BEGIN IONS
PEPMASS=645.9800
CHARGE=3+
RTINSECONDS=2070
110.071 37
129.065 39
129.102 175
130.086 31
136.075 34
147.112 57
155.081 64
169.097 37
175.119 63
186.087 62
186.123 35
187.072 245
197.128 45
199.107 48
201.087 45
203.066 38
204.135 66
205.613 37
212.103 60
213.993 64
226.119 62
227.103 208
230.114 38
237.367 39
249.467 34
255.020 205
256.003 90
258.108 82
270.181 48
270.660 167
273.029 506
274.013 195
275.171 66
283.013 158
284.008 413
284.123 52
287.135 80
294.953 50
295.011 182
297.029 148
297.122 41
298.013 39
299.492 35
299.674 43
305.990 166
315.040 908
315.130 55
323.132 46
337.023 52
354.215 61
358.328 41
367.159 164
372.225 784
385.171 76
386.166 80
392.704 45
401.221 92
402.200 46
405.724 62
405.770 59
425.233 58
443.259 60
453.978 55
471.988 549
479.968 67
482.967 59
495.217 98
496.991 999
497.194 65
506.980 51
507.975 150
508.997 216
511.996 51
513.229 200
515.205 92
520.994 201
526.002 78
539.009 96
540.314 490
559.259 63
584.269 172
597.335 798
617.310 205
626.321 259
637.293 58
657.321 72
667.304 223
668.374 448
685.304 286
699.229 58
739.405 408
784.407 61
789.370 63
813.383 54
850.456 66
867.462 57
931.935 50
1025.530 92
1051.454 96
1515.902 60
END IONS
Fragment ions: y1 +K 147.112 | y2 +G 204.135 | y3 +A 275.171 | y4 +P 372.225 | y5 +A 443.259 | y6 +P 540.314 | y6²⁺ 270.660 | y7 +G 597.335 | y8 +A 668.374 | y9 +A 739.405 | y10 +Q 867.462 | y12 +GT 1025.530 | y14²⁺ +PE 626.321 | b2 +GA 129.065 | b3 +G 186.087 | b4 +E 315.130 | b5 +A 386.166 | b6 +E 515.205 | b8 +GL 685.304 | y1-H2O 129.102 | y1-NH3 130.086 | y2-H2O 186.123 | y4-H2O 354.215 | y14-H2O²⁺ 617.310 | b4-H2O 297.122 | b6-H2O 497.194 | b8-H2O 667.304 | b12-H2O 1051.454 | a4 287.135 | a8 657.321 | int(AGP) 226.119 | int(AGE) 258.108 | int(PEG) 284.123 | int(PEGT) 385.171 | int(PEGTQ) 513.229 | int(PEGTQA) 584.269
ID: GAGEAEGLPEGTQAAGPAPAGK
Posterior probability: 0.90
Not ruled out: none in contention
Modified residues: none
Molecular formula: C81H130N24O31
Backbone bonds with an ion: 17 of 21
Taxon: Homo sapiens

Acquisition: Sample species: Homo sapiens. The experiment used HCD for fragmentation.